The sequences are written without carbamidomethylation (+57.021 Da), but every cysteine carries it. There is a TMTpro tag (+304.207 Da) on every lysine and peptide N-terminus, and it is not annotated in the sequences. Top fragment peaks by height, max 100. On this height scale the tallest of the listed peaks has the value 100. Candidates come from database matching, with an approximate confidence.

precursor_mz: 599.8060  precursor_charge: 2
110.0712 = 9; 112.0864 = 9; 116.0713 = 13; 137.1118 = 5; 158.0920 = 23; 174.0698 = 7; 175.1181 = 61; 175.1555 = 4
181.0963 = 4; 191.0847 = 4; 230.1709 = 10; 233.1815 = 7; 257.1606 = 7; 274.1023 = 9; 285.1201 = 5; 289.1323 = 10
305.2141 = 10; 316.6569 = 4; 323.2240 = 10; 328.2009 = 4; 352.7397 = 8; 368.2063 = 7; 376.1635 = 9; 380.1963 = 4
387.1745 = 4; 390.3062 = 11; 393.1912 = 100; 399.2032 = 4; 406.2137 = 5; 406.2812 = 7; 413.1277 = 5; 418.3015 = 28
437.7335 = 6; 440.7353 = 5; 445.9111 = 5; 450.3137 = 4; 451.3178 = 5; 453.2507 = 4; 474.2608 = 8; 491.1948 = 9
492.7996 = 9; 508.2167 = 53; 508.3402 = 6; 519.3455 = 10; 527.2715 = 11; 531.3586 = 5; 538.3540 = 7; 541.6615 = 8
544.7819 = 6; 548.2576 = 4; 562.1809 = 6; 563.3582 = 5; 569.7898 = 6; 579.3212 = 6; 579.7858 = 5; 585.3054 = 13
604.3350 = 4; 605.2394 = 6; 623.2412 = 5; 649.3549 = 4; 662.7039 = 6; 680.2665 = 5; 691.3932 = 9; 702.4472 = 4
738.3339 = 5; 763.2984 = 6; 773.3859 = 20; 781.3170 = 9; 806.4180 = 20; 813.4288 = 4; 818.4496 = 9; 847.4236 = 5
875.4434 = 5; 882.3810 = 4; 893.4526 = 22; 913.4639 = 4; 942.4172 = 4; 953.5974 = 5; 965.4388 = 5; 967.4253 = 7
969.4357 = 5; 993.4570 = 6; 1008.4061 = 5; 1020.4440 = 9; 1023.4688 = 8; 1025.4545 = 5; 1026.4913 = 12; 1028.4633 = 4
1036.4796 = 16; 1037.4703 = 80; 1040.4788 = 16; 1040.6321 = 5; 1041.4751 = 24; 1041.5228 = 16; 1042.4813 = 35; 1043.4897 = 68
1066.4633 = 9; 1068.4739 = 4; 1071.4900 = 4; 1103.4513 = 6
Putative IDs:
1. ITGDDSMR (confidence 0.99)
Chemical formula: C42[13C]7H84N12[15N]2O18S; Error: -0.8 ppm; Explained intensity: 38%; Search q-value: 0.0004; Protein match: Filamin-C (FLNC, Q14315); Order not shown by the fragments: none
Peak identities: 112.0864 = R-17 immonium | 158.0920 = y1-17 | 175.1181 = y1 | 274.1023 = internal TGD | 289.1323 = y2-17 | 305.2141 = tag ion | 376.1635 = y3-17 | 390.3062 = a1 | 393.1912 = y3 | 418.3015 = b1 | 491.1948 = y4-17 | 508.2167 = y4 | 519.3455 = b2 | 605.2394 = y5-18 | 623.2412 = y5 | 680.2665 = y6 | 691.3932 = b4 | 763.2984 = y7-18 | 781.3170 = y7 | 806.4180 = b5 | 875.4434 = b6-18 | 893.4526 = b6

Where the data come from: Sample origin: Homo sapiens. Conditions of this sample: run type: fraction series; material: spinal cord tissue; extract: high-pH reversed-phase peptide fraction; fraction: 54. For digestion, trypsin was used. How were the spectra acquired? On Orbitrap Astral, using HCD.